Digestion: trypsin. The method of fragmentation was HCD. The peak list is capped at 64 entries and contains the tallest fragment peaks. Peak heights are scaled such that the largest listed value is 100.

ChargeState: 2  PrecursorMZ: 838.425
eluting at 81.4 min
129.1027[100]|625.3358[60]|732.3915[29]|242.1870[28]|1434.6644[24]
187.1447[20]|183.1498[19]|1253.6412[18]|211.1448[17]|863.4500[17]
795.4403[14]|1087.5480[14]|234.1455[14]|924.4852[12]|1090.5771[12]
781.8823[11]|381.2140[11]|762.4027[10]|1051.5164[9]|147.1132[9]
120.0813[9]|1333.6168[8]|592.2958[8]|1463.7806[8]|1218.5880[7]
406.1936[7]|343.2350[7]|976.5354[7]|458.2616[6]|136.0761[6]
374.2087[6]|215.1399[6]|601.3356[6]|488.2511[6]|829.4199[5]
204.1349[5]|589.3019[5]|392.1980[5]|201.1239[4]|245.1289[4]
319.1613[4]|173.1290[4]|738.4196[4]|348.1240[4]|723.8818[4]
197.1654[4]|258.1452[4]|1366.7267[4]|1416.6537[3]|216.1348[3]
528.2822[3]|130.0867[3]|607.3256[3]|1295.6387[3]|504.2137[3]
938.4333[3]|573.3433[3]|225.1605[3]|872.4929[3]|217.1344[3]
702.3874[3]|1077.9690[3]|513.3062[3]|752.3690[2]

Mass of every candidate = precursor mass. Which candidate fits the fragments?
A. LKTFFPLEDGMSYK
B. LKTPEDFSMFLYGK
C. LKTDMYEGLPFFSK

Candidate C, LKTDMYEGLPFFSK. A count of matched b and y ions gives 7 for A, 7 for B and 21 for C.

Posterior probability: 0.99
Assignments: {"120.0813": "F immonium", "129.1027": "y1-H2O", "130.0867": "y1-NH3", "136.0761": "Y immonium", "147.1132": "y1", "183.1498": "internal LP-CO", "211.1448": "internal LP", "216.1348": "y2-H2O", "217.1344": "internal PF-CO", "225.1605": "b2-NH3", "234.1455": "y2", "242.1870": "b2", "245.1289": "internal PF", "343.2350": "b3", "348.1240": "internal TDM", "381.2140": "y3", "392.1980": "internal PFF", "458.2616": "b4", "528.2822": "y4", "589.3019": "b5", "607.3256": "y5-H2O", "625.3358": "y5", "738.4196": "y6", "752.3690": "b6", "781.8823": "y13^2+", "795.4403": "y7", "829.4199": "precursor-H2O^2+", "924.4852": "y8", "938.4333": "b8", "1051.5164": "b9", "1087.5480": "y9", "1218.5880": "y10", "1295.6387": "b11", "1333.6168": "y11", "1416.6537": "y12-H2O", "1434.6644": "y12"}